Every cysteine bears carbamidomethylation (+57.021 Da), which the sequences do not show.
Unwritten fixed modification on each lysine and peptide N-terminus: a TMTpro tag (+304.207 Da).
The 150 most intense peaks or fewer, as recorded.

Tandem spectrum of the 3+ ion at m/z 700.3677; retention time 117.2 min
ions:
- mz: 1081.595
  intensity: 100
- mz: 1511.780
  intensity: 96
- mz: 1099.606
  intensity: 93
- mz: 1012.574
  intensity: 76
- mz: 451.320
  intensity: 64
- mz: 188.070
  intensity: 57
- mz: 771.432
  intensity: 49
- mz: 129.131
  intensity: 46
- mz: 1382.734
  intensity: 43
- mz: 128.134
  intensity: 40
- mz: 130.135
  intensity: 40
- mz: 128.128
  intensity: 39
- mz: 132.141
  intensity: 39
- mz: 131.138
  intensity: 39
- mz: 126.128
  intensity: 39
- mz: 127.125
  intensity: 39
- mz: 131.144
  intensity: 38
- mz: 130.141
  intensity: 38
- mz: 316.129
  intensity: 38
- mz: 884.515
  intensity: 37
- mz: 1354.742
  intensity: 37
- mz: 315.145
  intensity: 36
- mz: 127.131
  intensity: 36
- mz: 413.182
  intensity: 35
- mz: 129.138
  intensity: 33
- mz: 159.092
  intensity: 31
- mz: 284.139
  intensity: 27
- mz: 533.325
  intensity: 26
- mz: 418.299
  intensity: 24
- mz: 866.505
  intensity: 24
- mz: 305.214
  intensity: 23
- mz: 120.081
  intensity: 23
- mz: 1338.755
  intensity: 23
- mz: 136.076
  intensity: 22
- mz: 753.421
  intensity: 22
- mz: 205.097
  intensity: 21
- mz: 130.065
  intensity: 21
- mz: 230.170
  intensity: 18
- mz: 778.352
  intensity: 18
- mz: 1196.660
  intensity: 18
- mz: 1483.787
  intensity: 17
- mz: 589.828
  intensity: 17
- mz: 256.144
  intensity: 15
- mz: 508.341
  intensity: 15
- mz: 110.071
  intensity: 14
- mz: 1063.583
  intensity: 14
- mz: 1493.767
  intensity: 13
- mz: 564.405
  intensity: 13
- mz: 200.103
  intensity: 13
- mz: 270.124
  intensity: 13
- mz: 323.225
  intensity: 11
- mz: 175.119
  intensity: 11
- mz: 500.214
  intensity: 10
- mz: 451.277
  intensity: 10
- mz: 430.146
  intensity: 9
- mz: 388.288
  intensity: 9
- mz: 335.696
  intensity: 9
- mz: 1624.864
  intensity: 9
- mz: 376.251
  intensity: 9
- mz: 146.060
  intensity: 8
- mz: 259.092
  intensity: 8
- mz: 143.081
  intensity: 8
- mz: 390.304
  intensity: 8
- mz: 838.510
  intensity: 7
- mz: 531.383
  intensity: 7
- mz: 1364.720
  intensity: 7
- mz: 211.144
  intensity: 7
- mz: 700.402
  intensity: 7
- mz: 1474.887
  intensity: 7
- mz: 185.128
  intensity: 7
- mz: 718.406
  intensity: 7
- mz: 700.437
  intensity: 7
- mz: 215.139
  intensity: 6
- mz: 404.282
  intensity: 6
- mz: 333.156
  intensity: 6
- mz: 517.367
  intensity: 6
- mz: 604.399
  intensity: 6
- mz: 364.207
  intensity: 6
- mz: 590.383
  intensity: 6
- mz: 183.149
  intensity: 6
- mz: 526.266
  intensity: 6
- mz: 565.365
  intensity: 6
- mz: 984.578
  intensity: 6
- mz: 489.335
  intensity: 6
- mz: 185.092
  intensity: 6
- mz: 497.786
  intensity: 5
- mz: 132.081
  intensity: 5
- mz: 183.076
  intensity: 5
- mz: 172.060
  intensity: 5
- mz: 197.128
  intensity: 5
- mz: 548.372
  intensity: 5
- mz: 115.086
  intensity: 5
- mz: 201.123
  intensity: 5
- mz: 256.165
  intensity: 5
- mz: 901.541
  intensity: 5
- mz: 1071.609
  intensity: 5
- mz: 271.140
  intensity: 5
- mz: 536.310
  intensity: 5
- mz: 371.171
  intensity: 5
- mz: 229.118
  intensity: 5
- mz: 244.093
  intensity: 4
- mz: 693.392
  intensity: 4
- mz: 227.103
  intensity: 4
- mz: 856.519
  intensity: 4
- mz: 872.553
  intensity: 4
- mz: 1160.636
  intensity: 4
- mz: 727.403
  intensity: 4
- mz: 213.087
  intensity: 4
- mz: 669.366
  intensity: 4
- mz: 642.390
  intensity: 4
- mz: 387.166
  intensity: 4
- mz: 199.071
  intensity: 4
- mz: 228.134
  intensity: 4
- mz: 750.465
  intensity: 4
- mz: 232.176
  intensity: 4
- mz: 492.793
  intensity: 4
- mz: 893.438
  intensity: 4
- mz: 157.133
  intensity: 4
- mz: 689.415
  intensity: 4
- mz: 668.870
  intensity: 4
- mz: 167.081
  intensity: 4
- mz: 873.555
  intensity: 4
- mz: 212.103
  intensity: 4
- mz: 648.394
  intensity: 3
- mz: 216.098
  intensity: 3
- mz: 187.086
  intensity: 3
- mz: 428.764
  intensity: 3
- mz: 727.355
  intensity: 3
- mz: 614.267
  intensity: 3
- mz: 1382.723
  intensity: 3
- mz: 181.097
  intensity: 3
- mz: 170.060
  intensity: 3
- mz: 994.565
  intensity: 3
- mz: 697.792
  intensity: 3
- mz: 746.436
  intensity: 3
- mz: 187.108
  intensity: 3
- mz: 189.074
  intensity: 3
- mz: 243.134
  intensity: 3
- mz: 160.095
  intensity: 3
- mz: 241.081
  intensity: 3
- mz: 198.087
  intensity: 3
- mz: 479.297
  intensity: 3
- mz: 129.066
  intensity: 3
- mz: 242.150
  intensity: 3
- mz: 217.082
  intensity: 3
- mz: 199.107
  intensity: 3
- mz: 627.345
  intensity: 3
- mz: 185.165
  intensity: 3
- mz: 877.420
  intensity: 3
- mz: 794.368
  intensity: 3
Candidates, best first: {"LDHTLQSPWEIAAQW": 0.99}
PTMs: only the fixed ones
Molecular formula: C91[13C]7H144N22[15N]2O27
Calculated monoisotopic mass: 2098.0808 Da
Share of listed intensity explained: 71%
Bonds covered: 13 of 14
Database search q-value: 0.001
Protein's organism: Mus musculus
Precursor neutral mass: 2098.081 Da
Specificity: one end was not made by the enzyme
Residues whose order the peaks leave open: none
Assignments: 110.071 (immonium H), 115.086 (internal-AA-CO), 126.128 (tag reporter), 127.125 (tag reporter), 127.131 (tag reporter), 128.128 (tag reporter), 128.134 (tag reporter), 129.131 (tag reporter), 129.138 (tag reporter), 130.135 (tag reporter), 130.141 (tag reporter), 131.138 (tag reporter), 131.144 (tag reporter), 132.141 (tag reporter), 143.081 (internal-AA), 157.133 (internal-IA-CO), 159.092 (immonium W), 160.095 (immonium W iso1), 167.081 (internal-SP-H2O), 185.092 (internal-SP), 185.128 (internal-IA), 187.086 (y1-H2O), 197.128 (internal-TL-H2O), 198.087 (internal-QS-H2O), 200.103 (internal-AQ), 205.097 (y1), 215.139 (internal-TL), 216.098 (internal-QS), 242.150 (internal-LQ), 243.134 (internal-EI), 256.144 (internal-PW-CO), 256.165 (internal-IAA), 271.140 (internal-AAQ), 284.139 (internal-PW), 305.214 (tag ion), 315.145 (y2-H2O), 316.129 (y2-NH3), 333.156 (y2), 335.696 (b3++), 371.171 (internal-SPW), 387.166 (y3-NH3), 390.304 (a1), 413.182 (internal-PWE), 418.299 (b1), 497.786 (b6-H2O++), 500.214 (internal-SPWE), 526.266 (internal-PWEI), 533.325 (b2), 589.828 (b8-H2O++), 642.390 (a3), 753.421 (b4-H2O), 771.432 (b4), 856.519 (a5), 866.505 (b5-H2O), 884.515 (b5), 984.578 (a6), 994.565 (b6-H2O), 1012.574 (b6), 1071.609 (a7), 1081.595 (b7-H2O), 1099.606 (b7), 1196.660 (b8), 1354.742 (a9), 1364.720 (b9-H2O), 1382.734 (b9), 1483.787 (a10), 1493.767 (b10-H2O), 1511.780 (b10), 1624.864 (b11)

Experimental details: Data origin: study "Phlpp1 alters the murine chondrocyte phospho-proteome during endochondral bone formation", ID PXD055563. Biological source: Mus musculus. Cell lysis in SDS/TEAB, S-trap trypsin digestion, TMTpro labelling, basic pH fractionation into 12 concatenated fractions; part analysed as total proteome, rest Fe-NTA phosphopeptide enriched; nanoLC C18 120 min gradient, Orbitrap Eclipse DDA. Recorded for this sample: material: chondrocytes; extract: total protein (unenriched); fraction: 07. Proteolysis was carried out with trypsin.